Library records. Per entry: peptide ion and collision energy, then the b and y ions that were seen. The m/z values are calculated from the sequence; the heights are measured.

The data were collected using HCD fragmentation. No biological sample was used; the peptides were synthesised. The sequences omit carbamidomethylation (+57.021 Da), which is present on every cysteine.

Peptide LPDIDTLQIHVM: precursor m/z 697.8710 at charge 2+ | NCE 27
150.06 1 y1
211.14 10 b2
249.13 8 y2
326.17 21 b3
386.19 20 y3
439.26 8 b4
499.27 8 y4
554.28 9 b5
573.81 57 b10^2
623.35 34 b11^2
627.33 12 y5
641.33 100 y11^2
655.33 3 b6
740.41 10 y6
768.41 3 b7
841.46 12 y7
896.47 13 b8
956.49 31 y8
1009.56 13 b9
1069.57 12 y9
1146.62 4 b10
1184.60 26 y10
1281.65 9 y11

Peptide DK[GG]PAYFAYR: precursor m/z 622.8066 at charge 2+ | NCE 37
175.12 10 y1
338.18 1 y2
358.17 4 b2
409.22 4 y3
444.22 2 y7^2
556.29 6 y4
719.35 11 y5
790.39 12 y6
887.44 100 y7

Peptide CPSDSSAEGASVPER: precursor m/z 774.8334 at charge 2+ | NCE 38
175.12 59 y1
258.09 30 b2
345.12 33 b3
401.21 94 y3
460.15 16 b4
500.28 9 y4
547.18 6 b5
587.31 19 y5
658.35 9 y6
694.82 8 y14^2
715.37 100 y7
844.42 61 y8
915.45 65 y9
1002.49 68 y10
1089.52 80 y11
1204.54 30 y12
1291.58 55 y13

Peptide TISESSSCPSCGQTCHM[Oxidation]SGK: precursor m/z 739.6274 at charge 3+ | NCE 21
215.14 26 b2
302.17 3 b3
431.21 2 b4
518.25 1 b5
683.27 7 y12^2
763.29 4 y13^2
806.80 8 y14^2
850.32 10 y15^2
893.83 17 y16^2
958.36 6 y17^2
1001.87 100 y18^2

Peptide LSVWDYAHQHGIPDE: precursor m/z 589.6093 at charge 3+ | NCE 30
148.06 15 y1
201.12 21 b2
263.09 11 y2
360.14 100 y3
473.22 2 y4
486.27 3 b4
583.76 3 y10^2
601.30 2 b5
619.29 2 b10^2
641.28 3 y11^2
647.80 21 b11^2
667.30 2 y6
704.34 3 b12^2
734.32 9 y12^2
783.85 6 y13^2
795.36 2 y7
827.37 9 y14^2
932.42 2 y8
1003.46 3 y9
1166.52 2 y10
1281.55 4 y11
1294.60 10 b11
1467.63 1 y12

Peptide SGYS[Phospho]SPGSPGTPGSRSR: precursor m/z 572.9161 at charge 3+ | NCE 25
145.06 1 b2
308.12 4 b3
330.18 2 y6^2
457.74 14 y9^2
475.12 2 b4
529.77 7 y11^2
562.15 2 b5
578.30 100 y12^2
621.81 24 y13^2
705.31 16 y14^2
957.33 4 b10

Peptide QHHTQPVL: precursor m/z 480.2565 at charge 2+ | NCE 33
132.10 24 y1
231.17 14 y2
252.62 7 b4^2
266.12 17 b2
316.65 67 b5^2
328.22 45 y3
365.17 49 b6^2
403.18 17 b3
414.71 7 b7^2
416.23 12 y7^2
504.23 24 b4
632.29 100 b5